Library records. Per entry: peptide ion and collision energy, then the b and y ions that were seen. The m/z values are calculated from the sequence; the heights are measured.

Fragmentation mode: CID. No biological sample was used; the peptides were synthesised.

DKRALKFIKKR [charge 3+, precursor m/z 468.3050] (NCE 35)
712.446 [4][b6] 691.461 [6][y5] 614.898 [9][b10^2] 584.352 [2][b5] 580.393 [2][y9^2] 550.851 [3][b9^2] 544.393 [7][y4] 486.803 [4][b8^2]
431.309 [11][y3] 430.261 [100][b7^2] 410.282 [4][y6^2] 400.230 [4][b3] 356.727 [7][b6^2] 346.234 [11][y5^2] 303.214 [2][y2] 272.700 [1][y4^2]
175.119 [2][y1]

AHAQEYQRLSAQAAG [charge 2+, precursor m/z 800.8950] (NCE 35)
1392.687 [10][y13] 1321.650 [4][y12] 1255.618 [11][b11] 1193.591 [3][y11] 1184.581 [10][b10] 1097.549 [12][b9] 1064.548 [7][y10] 984.465 [4][b8]
901.485 [2][y9] 828.363 [4][b7] 773.426 [5][y8] 765.376 [4][y14^2] 763.379 [81][b14^2] 727.860 [100][b13^2] 700.305 [3][b6] 692.342 [61][b12^2]
628.313 [5][b11^2] 617.325 [1][y7] 592.794 [4][b10^2] 549.278 [2][b9^2] 537.242 [3][b5] 417.209 [2][y5] 346.172 [2][y4] 280.140 [2][b3]

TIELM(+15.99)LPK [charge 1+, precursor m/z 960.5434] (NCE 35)
859.496 [8][y7] 814.438 [22][b7] 746.412 [46][y6] 717.385 [88][b6] 617.369 [100][y5] 604.301 [76][b5] 504.285 [44][y4] 457.266 [46][b4]
357.250 [36][y3] 344.182 [26][b3]

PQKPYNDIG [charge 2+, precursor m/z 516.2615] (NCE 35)
934.463 [2][y8] 843.400 [10][b7] 806.404 [17][y7] 728.373 [6][b6] 678.309 [14][y6] 614.330 [4][b5] 478.745 [100][b8^2] 467.735 [5][y8^2]
451.266 [5][b4] 422.203 [49][b7^2] 403.706 [2][y7^2] 364.690 [14][b6^2] 354.214 [12][b3] 304.150 [1][y3] 226.119 [17][b2] 189.123 [4][y2]

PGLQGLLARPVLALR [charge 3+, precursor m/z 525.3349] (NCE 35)
750.451 [1][b8] 738.972 [100][y14^2] 710.462 [51][y13^2] 700.443 [2][b14^2] 679.414 [2][b7] 668.445 [14][y6] 653.919 [83][y12^2] 643.901 [5][b13^2]
608.382 [2][b12^2] 589.890 [87][y11^2] 566.330 [3][b6] 561.380 [10][y10^2] 504.837 [19][y9^2] 472.324 [2][y4] 453.780 [17][b9^2] 448.295 [8][y8^2]
412.777 [4][y7^2] 396.224 [10][b4] 334.726 [1][y6^2] 268.166 [10][b3] 175.119 [2][y1] 155.081 [6][b2]

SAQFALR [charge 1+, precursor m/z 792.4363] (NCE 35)
705.404 [11][y6] 634.367 [14][y5] 618.325 [51][b6] 506.309 [38][y4] 505.241 [100][b5] 434.203 [40][b4] 359.240 [41][y3] 288.203 [20][y2]
287.135 [46][b3]

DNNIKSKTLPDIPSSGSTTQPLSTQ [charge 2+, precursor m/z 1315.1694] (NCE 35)
1958.008 [4][y19] 1956.987 [4][b19] 1855.940 [3][b18] 1829.913 [3][y18] 1754.892 [3][b17] 1728.865 [8][y17] 1667.860 [2][b16] 1615.781 [79][y16]
1610.838 [5][b15] 1523.806 [4][b14] 1436.774 [3][b13] 1403.701 [43][y14] 1339.722 [69][b12] 1290.617 [100][y13] 1257.656 [36][y24^2] 1242.135 [12][b24^2]
1226.638 [55][b11] 1200.635 [4][y23^2] 1193.564 [3][y12] 1191.611 [8][b23^2] 1148.095 [7][b22^2] 1143.613 [2][y22^2] 1111.611 [6][b10] 1106.532 [3][y11]
1091.553 [2][b21^2] 1087.071 [6][y21^2] 1043.027 [7][b20^2] 1019.500 [4][y10] 1014.558 [65][b9] 979.507 [5][y19^2] 978.997 [5][b19^2] 962.479 [2][y9]
901.474 [4][b8] 875.447 [2][y8] 800.426 [6][b7] 774.399 [1][y7] 673.352 [4][y6] 672.331 [4][b6] 545.293 [26][y5] 457.204 [4][b4]

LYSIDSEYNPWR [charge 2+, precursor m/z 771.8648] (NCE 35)
1368.611 [6][b11] 1266.575 [67][y10] 1182.531 [3][b10] 1179.543 [20][y9] 1085.479 [29][b9] 1066.459 [87][y8] 971.436 [10][b8] 951.432 [59][y7]
864.400 [24][y6] 808.372 [9][b7] 735.357 [65][y5] 715.323 [11][y11^2] 679.330 [4][b6] 633.791 [17][y10^2] 592.298 [18][b5] 590.275 [2][y9^2]
572.294 [57][y4] 477.271 [3][b4] 458.251 [100][y3] 432.704 [2][y6^2] 364.187 [13][b3] 361.198 [6][y2] 277.155 [13][b2]

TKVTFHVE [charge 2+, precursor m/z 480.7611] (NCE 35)
813.462 [5][b7] 731.372 [100][y6] 714.393 [19][b6] 632.304 [41][y5] 577.334 [4][b5] 531.256 [10][y4] 430.266 [18][b4] 407.235 [39][b7^2]
384.188 [10][y3] 357.700 [16][b6^2] 329.218 [19][b3] 247.129 [31][y2] 230.150 [34][b2] 148.060 [3][y1]

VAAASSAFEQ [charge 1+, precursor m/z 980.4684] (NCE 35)
881.400 [2][y9] 834.399 [100][b9] 810.363 [35][y8] 739.326 [23][y7] 705.357 [26][b8] 668.289 [21][y6] 581.257 [6][y5] 558.288 [16][b7]
494.225 [1][y4] 487.251 [4][b6] 423.187 [4][y3] 400.219 [4][b5] 313.187 [1][b4]

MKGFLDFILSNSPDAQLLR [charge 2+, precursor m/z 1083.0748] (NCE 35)
1991.031 [15][b18] 1701.917 [15][y15] 1588.833 [31][y14] 1565.767 [31][b14] 1473.806 [62][y13] 1353.687 [23][b12] 1326.738 [38][y12] 1266.655 [23][b11]
1213.654 [100][y11] 1152.612 [23][b10] 1100.569 [100][y10] 1065.580 [100][b9] 1017.555 [31][y18^2] 1013.537 [46][y9] 996.019 [15][b18^2] 953.507 [15][y17^2]
952.496 [62][b8] 899.495 [38][y8] 882.935 [8][b16^2] 839.412 [15][b7] 818.906 [8][b15^2] 812.462 [54][y7] 692.344 [23][b6] 607.330 [15][y11^2]
600.383 [31][y5]

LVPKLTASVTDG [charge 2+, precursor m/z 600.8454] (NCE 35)
1010.624 [3][b10] 988.531 [23][y10] 909.577 [7][b9] 810.508 [1][b8] 723.476 [3][b7] 652.439 [3][b6] 563.329 [5][b11^2] 551.392 [1][b5]
549.251 [4][y6] 544.303 [1][y11^2] 505.816 [4][b10^2] 494.769 [100][y10^2] 478.214 [3][y5] 455.292 [1][b9^2] 446.243 [1][y9^2] 292.114 [4][y3]
213.160 [5][b2]

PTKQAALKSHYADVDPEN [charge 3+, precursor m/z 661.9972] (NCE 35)
926.465 [91][b17^2] 861.944 [5][b16^2] 813.418 [100][b15^2] 755.904 [15][b14^2] 706.370 [5][b13^2] 613.338 [2][b11^2] 531.806 [2][b10^2] 474.183 [3][y4]
359.156 [11][y3]

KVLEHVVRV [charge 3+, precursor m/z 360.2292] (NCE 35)
607.356 [12][b5] 481.301 [20][b8^2] 475.793 [100][y8^2] 472.324 [48][y4] 470.297 [4][b4] 426.259 [68][y7^2] 373.256 [56][y3] 353.716 [16][b6^2]
305.195 [24][y5^2] 304.182 [28][b5^2] 274.187 [4][y2] 236.666 [8][y4^2]